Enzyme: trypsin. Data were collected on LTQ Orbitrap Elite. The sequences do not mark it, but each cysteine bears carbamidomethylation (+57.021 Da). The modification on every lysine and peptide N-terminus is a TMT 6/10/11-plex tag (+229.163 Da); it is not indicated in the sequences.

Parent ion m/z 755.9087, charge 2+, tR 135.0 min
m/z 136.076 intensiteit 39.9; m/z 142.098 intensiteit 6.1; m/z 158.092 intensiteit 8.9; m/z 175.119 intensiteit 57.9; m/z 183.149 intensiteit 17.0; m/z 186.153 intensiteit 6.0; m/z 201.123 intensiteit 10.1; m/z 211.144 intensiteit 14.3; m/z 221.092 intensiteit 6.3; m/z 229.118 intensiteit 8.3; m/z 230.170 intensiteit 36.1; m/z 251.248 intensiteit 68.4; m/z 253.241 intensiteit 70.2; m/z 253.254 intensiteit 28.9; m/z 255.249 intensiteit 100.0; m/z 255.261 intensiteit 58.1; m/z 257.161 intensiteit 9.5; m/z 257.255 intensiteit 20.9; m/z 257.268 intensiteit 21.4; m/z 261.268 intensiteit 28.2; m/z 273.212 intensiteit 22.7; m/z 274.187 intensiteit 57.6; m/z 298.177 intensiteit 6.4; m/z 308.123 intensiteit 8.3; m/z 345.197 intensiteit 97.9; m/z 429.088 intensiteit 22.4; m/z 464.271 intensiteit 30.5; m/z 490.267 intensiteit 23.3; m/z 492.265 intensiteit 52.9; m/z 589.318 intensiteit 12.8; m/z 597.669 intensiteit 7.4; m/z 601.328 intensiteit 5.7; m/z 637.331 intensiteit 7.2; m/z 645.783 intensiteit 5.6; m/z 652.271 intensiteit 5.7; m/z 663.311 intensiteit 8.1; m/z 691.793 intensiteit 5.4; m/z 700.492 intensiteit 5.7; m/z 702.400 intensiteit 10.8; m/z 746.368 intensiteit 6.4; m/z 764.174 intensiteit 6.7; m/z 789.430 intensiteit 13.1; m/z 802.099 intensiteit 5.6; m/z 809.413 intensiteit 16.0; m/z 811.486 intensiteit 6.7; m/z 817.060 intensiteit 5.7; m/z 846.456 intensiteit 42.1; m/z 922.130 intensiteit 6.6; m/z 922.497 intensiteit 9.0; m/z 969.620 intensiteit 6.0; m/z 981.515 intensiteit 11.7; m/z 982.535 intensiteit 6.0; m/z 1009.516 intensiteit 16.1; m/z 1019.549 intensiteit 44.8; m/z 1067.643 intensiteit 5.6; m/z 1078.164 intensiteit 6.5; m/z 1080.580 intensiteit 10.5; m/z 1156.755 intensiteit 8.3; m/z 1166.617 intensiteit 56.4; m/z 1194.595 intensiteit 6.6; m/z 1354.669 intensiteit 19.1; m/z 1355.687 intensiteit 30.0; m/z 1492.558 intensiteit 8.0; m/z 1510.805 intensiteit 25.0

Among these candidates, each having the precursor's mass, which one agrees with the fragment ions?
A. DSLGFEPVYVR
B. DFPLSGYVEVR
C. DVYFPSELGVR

Answer: B
How many b and y ions match? 4 for A, 13 for B and 4 for C.

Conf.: 99%
Marked peaks: 175.12 = y1, 274.19 = y2, 809.41 = y7, 922.50 = y8, 1019.55 = y9, 1166.62 = y10, 345.20 = b1, 492.27 = b2, 589.32 = b3, 702.40 = b4, 789.43 = b5, 846.46 = b6, 1009.52 = b7, 158.09 = y1-NH3, 257.16 = y2-NH3, 464.27 = a2, 981.52 = a7, 1510.81 = precursor, 183.15 = int(PL-CO), 201.12 = int(LS), 211.14 = int(PL), 221.09 = int(GY), 229.12 = int(VE), 298.18 = int(PLS), 308.12 = int(SGY), 136.08 = Imm-Y, 230.17 = intact tag